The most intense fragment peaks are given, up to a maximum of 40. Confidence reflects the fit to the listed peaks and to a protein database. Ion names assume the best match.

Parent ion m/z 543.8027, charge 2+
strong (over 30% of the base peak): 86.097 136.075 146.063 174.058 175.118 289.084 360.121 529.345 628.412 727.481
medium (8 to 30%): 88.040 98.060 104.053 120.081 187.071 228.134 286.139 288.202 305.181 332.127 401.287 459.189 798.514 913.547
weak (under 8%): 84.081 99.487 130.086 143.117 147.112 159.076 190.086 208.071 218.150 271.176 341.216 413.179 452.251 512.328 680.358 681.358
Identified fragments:
y1 +R 175.12
y2 +L 288.20
y3 +L 401.29
y4 +Q 529.35
y5 +V 628.41
y6 +V 727.48
y7 +A 798.51
y8 +D 913.55
b1 +[Acetyl]-M 174.06
b2 +D 289.08
b3 +A 360.12
b4 +V 459.19
y2-NH3 271.18
a1 146.06
a3 332.13
internal DA-CO 159.08
internal DA 187.07
internal VQ 228.13
internal DAV 286.14
internal VQL 341.22
immonium L/I 86.10
immonium D 88.04
immonium M 104.05
Likeliest peptide: [Acetyl]-MDAVVQLLR (99%)
Calculated mass: 1085.5903 Da
Precursor mass error: +0.5 ppm
Backbone bonds with an ion: 8 of 8
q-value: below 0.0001
From protein: Uncharacterized protein (PHATR_43827, B5Y4G3)
Protein's organism: Phaeodactylum tricornutum
Order not shown by the fragments: none

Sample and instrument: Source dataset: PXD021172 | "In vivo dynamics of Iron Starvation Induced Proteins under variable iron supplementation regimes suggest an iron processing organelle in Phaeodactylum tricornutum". The origin of the sample is Phaeodactylum tricornutum. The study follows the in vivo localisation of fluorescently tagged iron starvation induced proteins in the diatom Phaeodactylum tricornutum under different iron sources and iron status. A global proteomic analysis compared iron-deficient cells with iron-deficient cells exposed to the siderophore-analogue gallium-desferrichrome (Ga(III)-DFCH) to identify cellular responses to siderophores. The protein sample was treated with trypsin for digestion. The mass spectrometer used for acquisition was Q Exactive Plus.